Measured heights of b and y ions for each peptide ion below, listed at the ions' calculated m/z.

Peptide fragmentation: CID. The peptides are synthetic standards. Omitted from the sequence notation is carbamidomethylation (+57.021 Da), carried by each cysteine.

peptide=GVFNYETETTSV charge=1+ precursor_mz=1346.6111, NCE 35
407.214 4 y4
418.208 2 b4
536.256 6 y5
581.272 7 b5
637.304 14 y6
710.314 11 b6
766.346 11 y7
811.362 19 b7
929.410 10 y8
940.405 66 b8
1041.452 56 b9
1043.453 12 y9
1142.500 100 b10
1190.521 8 y10
1229.532 71 b11
1289.590 1 y11

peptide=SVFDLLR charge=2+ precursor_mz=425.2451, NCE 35
175.119 1 y1
187.108 26 b2
288.203 2 y2
332.195 7 y5^2+
334.176 3 b3
381.729 1 y6^2+
401.287 2 y3
449.203 1 b4
516.314 7 y4
562.287 1 b5
663.382 100 y5
675.371 1 b6
762.451 1 y6

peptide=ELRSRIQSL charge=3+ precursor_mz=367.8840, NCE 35
132.102 28 y1
200.121 1 b3^2+
219.134 41 y2
243.134 7 b2
321.688 5 b5^2+
378.230 1 b6^2+
430.259 5 y7^2+
442.259 28 b7^2+
460.277 2 y4
485.775 100 b8^2+
486.267 46 b4
616.378 1 y5
755.452 1 b6
859.511 1 y7

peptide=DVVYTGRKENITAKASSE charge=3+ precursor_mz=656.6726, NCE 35
215.103 9 b2
235.092 2 y2
261.132 1 y5^2+
314.171 7 b3
322.124 1 y3
347.174 1 y7^2+
393.162 1 y4
396.206 1 b7^2+
403.716 1 y8^2+
460.253 1 b8^2+
460.738 1 y9^2+
477.234 1 b4
521.257 4 y5
524.775 4 b9^2+
525.259 3 y10^2+
578.282 2 b5
581.796 4 b10^2+
589.307 1 y11^2+
592.294 7 y6
635.304 2 b6
638.338 2 b11^2+
667.357 3 y12^2+
688.862 1 b12^2+
693.341 18 y7
695.868 12 y13^2+
724.381 2 b13^2+
746.392 45 y14^2+
788.428 6 b14^2+
791.405 1 b7
806.425 5 y8
823.947 5 b15^2+
827.923 100 y15^2+
867.463 6 b16^2+
877.458 62 y16^2+
910.979 4 b17^2+
919.500 3 b8
920.468 6 y9
1048.542 1 b9
1049.511 2 y10
1162.585 1 b10
1177.606 1 y11
1275.669 1 b11
1333.707 1 y12
1376.717 1 b12
1390.729 1 y13
1447.754 1 b13
1491.776 1 y14

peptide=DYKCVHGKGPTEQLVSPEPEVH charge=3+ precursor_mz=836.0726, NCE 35
241.124 1 y4^2+
255.145 5 y2
279.098 1 b2
284.115 1 b4^2+
305.645 1 y5^2+
354.172 1 y6^2+
384.188 1 y3
402.179 1 b6^2+
407.193 1 b3
447.222 1 y8^2+
481.241 28 y4
494.737 2 b8^2+
523.248 1 b9^2+
567.223 5 b4
610.283 2 y5
622.298 4 b11^2+
632.314 1 y11^2+
666.292 8 b5
682.838 1 y12^2+
686.819 11 b12^2+
707.336 39 y6
731.365 4 y13^2+
750.849 12 b13^2+
759.875 8 y14^2+
794.368 76 y7
803.350 36 b6
807.391 68 b14^2+
823.923 8 y15^2+
852.434 16 y16^2+
856.925 69 b15^2+
860.372 4 b7
893.436 40 y8
900.441 50 b16^2+
920.963 27 y17^2+
970.497 12 y18^2+
988.467 16 b8
1006.520 15 y9
1013.489 49 b18^2+
1045.488 4 b9
1050.513 23 y19^2+
1062.015 1 b19^2+
1114.560 3 y20^2+
1126.536 49 b20^2+
1134.579 8 y10
1142.541 1 b10
1176.070 100 b21^2+
1243.589 2 b11
1263.622 2 y11
1364.669 1 y12
1372.631 2 b12
1461.722 1 y13
1500.690 1 b13
1518.743 2 y14
1613.774 1 b14
1703.860 1 y16
1712.842 2 b15
1799.875 1 b16
1896.927 1 b17

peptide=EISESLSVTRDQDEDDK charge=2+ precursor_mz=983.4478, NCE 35
330.166 3 b3
377.167 15 y3
459.209 1 b4
506.209 57 y4
546.241 3 b5
561.239 1 y9^2+
609.304 3 b11^2+
610.773 3 y10^2+
621.236 17 y5
654.289 5 y11^2+
659.325 2 b6
673.333 1 b12^2+
746.357 4 b7
749.295 38 y6
754.347 47 y13^2+
795.368 1 b14^2+
818.868 18 y14^2+
845.425 2 b8
862.384 60 y15^2+
864.322 28 y7
910.395 10 b16^2+
946.473 4 b9
1020.423 12 y8
1102.574 30 b10
1121.471 44 y9
1217.601 100 b11
1220.539 22 y10
1307.571 52 y11
1345.659 26 b12
1420.655 13 y12
1460.686 97 b13
1507.687 12 y13
1589.729 25 b14
1636.730 1 y14
1704.756 92 b15
1723.762 5 y15
1819.783 32 b16
1836.846 1 y16

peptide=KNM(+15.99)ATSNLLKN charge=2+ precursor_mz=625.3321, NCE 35
243.145 4 b2
261.156 16 y2
281.636 1 b5^2+
301.187 1 y5^2+
374.240 9 y3
382.174 1 b7^2+
390.181 1 b3
438.716 8 b8^2+
461.218 4 b4
487.324 4 y4
495.258 7 b9^2+
504.263 1 y9^2+
559.305 36 b10^2+
561.285 7 y10^2+
562.265 3 b5
601.367 4 y5
649.297 1 b6
688.399 7 y6
763.340 7 b7
789.446 5 y7
860.484 9 y8
876.424 26 b8
989.508 100 b9
1007.519 5 y9
1117.603 3 b10
1121.562 24 y10

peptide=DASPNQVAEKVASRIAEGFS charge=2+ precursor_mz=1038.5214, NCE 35
310.140 1 y3
371.156 1 b4
439.182 4 y4
485.199 1 b5
510.219 3 y5
570.288 1 b11^2+
613.258 3 b6
623.304 2 y6
647.344 3 y12^2+
649.323 1 b13^2+
682.862 4 y13^2+
712.326 6 b7
727.373 9 b14^2+
732.396 1 y14^2+
779.405 7 y7
783.363 4 b8
783.915 6 b15^2+
796.426 5 y15^2+
819.434 10 b16^2+
853.447 2 y16^2+
866.437 23 y8
883.955 34 b17^2+
901.973 66 y17^2+
912.406 14 b9
912.466 14 b18^2+
937.474 47 y9
945.489 22 y18^2+
981.008 100 y19^2+
986.000 36 b19^2+
1040.501 1 b10
1139.569 17 b11
1164.637 24 y11
1210.606 7 b12
1293.680 16 y12
1297.638 2 b13
1364.717 41 y13
1453.739 4 b14
1463.785 12 y14
1566.823 3 b15
1591.844 2 y15
1637.861 1 b16
1705.887 1 y16
1766.903 1 b17
1802.940 2 y17
1823.925 1 b18
1889.972 1 y18